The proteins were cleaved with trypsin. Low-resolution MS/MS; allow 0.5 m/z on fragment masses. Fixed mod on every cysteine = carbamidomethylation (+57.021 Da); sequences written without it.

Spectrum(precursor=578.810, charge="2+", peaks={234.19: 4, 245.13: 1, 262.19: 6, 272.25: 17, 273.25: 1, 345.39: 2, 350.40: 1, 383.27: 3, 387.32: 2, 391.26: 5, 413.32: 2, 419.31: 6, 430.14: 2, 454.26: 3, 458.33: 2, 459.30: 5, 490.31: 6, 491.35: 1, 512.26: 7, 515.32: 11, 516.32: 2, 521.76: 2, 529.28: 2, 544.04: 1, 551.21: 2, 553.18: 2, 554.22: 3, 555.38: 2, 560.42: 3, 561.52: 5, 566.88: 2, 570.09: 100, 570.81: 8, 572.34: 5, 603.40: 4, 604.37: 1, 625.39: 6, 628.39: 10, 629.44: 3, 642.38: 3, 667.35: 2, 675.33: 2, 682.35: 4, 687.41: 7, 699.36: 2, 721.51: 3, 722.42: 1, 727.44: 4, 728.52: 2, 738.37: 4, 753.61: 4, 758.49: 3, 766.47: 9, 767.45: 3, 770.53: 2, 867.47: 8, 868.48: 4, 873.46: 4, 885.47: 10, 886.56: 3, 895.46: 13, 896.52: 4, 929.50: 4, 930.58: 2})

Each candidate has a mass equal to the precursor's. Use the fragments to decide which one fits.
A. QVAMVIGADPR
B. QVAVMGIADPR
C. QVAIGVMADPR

Choose A, QVAMVIGADPR. Matched ions (b and y): 13 for A, 10 for B and 8 for C.

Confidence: high
What each peak is: y2+ at 272.25, y3+ at 387.32, b5-NH3+ at 512.26, y5+ at 515.32, y5+ isotope at 516.32, b5+ at 529.28, p-H2O++ at 570.09, b6-NH3+ at 625.39, y6+ at 628.39, y6+ isotope at 629.44, b6+ at 642.38, b7-NH3+ at 682.35, y7+ at 727.44, y7+ isotope at 728.52, b9-H2O+ at 867.47, b9+ at 885.47, b9+ isotope at 886.56, y9+ at 929.50, y9+ isotope at 930.58